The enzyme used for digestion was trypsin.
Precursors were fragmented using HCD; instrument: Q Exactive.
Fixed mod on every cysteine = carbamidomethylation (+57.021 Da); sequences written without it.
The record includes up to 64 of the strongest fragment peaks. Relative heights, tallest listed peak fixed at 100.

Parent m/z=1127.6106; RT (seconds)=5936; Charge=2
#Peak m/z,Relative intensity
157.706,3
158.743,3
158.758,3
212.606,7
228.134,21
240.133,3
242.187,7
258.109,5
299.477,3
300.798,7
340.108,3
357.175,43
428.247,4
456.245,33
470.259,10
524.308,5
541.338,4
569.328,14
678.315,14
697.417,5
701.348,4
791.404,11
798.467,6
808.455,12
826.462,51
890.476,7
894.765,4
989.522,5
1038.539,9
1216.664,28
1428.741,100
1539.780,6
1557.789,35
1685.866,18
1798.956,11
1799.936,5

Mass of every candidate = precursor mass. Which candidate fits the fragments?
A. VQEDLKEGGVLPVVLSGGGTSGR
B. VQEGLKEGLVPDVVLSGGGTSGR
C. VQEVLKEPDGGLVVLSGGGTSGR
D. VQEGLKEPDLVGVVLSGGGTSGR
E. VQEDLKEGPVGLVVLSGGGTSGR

Best fit: C
In terms of matched b and y ions, the counts are 6 for A, 6 for B, 16 for C, 6 for D and 6 for E.

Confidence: almost certain, 99%
Annotation: 228.134 [b2] | 242.187 [internal-LK] | 258.109 [internal-QE] | 357.175 [b3] | 428.247 [a4] | 456.245 [b4] | 470.259 [internal-QEVL] | 569.328 [b5] | 678.315 [y8] | 697.417 [b6] | 791.404 [y9] | 798.467 [a7] | 808.455 [b7-18] | 826.462 [b7] | 890.476 [y10] | 989.522 [y11] | 1038.539 [b9] | 1216.664 [y14] | 1428.741 [y16] | 1539.780 [y17-18] | 1557.789 [y17] | 1685.866 [y18] | 1798.956 [y19]